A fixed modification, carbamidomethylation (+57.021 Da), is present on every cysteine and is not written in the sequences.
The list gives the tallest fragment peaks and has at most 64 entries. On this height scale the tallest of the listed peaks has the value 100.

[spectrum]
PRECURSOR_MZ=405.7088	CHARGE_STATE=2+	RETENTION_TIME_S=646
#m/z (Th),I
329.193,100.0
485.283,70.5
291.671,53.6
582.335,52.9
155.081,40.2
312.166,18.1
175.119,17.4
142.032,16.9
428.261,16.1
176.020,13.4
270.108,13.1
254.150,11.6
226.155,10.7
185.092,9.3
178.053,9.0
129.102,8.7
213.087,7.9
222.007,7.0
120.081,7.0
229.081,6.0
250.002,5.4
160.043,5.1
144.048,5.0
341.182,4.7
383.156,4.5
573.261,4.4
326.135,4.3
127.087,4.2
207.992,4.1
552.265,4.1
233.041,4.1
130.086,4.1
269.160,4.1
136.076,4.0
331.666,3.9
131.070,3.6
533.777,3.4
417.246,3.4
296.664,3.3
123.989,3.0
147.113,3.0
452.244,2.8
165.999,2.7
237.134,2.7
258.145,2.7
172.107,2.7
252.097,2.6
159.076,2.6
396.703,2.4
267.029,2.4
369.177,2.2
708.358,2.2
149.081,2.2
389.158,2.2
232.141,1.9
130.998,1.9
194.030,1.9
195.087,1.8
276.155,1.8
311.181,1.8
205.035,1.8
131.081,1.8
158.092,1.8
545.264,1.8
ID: [Acetyl]-ADPGVPGR
How sure: high
Alternatives: none close
Modifications: acetylation on the N-terminus | Precursor error: -0.1 ppm | Share of listed intensity explained: 70% | Bond coverage: 6 of 7 | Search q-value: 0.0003 | Source protein: Uncharacterized protein C1orf50 homolog (Q5EBG8) | Position in protein: 2-9
Assigned peaks: 127.087 PG-CO internal; 155.081 PG internal; 158.092 y1-NH3+; 175.119 y1+; 185.092 DP-CO internal; 213.087 DP internal; 229.081 b2+; 232.141 y2+; 254.150 PGV internal; 270.108 DPG internal; 291.671 y6++; 311.181 y3-H2O+; 312.166 y3-NH3+; 326.135 b3+; 329.193 y3+; 369.177 DPGV internal; 383.156 b4+; 396.703 precursor-H2O++; 428.261 y4+; 485.283 y5+; 582.335 y6+

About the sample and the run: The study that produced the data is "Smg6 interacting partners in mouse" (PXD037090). Sample source (organism): Mus musculus. Adult mouse testis lysate in nondenaturing buffer; IP with anti-SMG6, anti-SMG7 or rabbit IgG on Dynabeads Protein G; washed; nanoLC (C18, 30 min gradient) Orbitrap MS with HCD data-dependent acquisition. Conditions of this sample: material: testis lysate; treatment: immunoprecipitation with anti-SMG7. Proteins were proteolysed with trypsin. Peptides were fragmented with HCD and the spectra were recorded on LTQ Orbitrap Elite.